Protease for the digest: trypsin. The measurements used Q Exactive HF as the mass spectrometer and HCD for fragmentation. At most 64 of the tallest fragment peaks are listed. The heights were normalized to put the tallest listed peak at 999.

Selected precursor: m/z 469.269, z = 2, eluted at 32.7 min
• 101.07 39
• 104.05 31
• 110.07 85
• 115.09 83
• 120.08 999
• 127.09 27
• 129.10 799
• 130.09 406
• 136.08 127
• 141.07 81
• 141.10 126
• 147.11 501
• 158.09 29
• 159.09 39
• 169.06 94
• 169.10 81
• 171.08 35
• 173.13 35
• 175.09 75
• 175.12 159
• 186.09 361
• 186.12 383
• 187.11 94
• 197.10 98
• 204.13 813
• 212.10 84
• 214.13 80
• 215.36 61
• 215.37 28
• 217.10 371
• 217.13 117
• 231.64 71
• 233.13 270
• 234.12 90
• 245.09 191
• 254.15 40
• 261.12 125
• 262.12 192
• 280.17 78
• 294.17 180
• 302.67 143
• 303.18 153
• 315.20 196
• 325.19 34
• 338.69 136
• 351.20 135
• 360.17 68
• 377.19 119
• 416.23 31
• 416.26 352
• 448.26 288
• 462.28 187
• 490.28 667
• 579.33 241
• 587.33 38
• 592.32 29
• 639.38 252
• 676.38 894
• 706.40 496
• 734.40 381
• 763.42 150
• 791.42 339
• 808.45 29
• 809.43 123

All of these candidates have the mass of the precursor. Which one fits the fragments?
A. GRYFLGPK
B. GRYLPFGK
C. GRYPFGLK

Answer: B, GRYLPFGK.

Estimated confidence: confident
Peaks accounted for: 120.08 [imm. F], 129.10 [y(1)-H2O], 130.09 [y(1)-NH3], 136.08 [imm. Y], 147.11 [y(1)], 186.12 [y(2)-H2O], 187.11 [y(2)-NH3], 197.10 [b(2)-NH3], 204.13 [y(2)], 214.13 [b(2)], 294.17 [b(5)^2+], 351.20 [y(3)], 360.17 [b(3)-NH3], 377.19 [b(3)], 448.26 [y(4)], 462.28 [a(4)], 490.28 [b(4)], 587.33 [b(5)], 706.40 [a(6)], 734.40 [b(6)], 763.42 [a(7)], 791.42 [b(7)]